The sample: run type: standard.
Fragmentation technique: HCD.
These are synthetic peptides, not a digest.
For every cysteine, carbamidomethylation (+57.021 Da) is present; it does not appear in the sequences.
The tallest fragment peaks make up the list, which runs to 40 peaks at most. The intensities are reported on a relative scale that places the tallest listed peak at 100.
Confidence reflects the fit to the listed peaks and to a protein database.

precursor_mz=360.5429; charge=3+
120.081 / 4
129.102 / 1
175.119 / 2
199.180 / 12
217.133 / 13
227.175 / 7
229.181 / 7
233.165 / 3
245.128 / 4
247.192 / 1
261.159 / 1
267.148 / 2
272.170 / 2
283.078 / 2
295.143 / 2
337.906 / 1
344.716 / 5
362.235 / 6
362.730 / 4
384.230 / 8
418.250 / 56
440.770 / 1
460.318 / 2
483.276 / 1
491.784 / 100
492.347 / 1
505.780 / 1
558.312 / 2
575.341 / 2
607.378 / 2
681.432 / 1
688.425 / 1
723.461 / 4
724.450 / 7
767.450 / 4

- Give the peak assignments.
  imm F = 120.081 | y1 = 175.119 | a2 = 217.133 | FL-CO internal = 233.165 | b2 = 245.128 | FL internal = 261.159 | FF-CO internal = 267.148 | y2 = 272.170 | FF internal = 295.143 | y5 2+ = 344.716 | y6 2+ = 418.250 | y7-NH3 2+ = 483.276 | y7 2+ = 491.784 | y4-NH3 = 558.312 | y4 = 575.341 | y5 = 688.425

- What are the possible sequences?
  PFFLFRPR
Probability: 0.99

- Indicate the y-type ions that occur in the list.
  y1, y2, y4, y5, y6 and y7.

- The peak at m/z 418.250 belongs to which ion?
  It is y6 2+ at m/z 418.250: the last 6 residues (FLFRPR), charge 2+.

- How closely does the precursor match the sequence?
  The calculated m/z comes out at 360.5431, for an error of -0.7 ppm.